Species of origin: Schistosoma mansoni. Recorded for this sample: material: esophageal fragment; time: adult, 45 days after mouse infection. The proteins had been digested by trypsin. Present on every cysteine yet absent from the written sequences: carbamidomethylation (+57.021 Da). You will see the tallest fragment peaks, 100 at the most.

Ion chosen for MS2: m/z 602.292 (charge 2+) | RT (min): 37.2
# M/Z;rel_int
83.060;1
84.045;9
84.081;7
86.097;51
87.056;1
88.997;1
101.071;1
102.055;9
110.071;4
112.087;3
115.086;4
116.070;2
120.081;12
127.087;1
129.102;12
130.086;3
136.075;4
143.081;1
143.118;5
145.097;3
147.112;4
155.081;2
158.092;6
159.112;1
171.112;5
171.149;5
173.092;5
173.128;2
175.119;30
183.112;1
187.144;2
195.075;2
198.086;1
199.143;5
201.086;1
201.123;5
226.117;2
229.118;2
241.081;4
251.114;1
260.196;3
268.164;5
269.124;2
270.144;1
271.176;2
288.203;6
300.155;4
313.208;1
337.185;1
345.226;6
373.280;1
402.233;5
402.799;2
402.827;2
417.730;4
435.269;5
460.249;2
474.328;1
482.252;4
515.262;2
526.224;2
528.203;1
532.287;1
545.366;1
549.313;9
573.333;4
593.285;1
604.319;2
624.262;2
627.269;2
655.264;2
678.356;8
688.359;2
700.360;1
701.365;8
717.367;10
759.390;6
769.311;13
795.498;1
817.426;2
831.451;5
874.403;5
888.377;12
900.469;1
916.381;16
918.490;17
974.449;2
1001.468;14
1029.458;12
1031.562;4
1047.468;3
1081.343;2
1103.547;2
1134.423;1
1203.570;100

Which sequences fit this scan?
(pyro)-QEERENFLR
Probability correct: 0.99

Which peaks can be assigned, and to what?
parent 1203.570, imm(L/I) 86.097, y1 175.119, b7 916.381, a8 1001.468, b6 769.311, b8 1029.458, imm(F) 120.081, a7 888.377, a1 84.045, imm(E) 102.055, y4 549.313, y5 678.356, y2 288.203, y1-NH3 158.092, y3 435.269, y6^2+ 417.730, y7^2+ 482.252, b2 241.081, imm(R-NH3) 112.087, y6-NH3 817.426, a5 627.269, b5 655.264, b4 526.224, y2-NH3 271.176, imm(N) 87.056, imm(Q) 101.071, parent-H2O^2+ 593.285, y4-NH3 532.287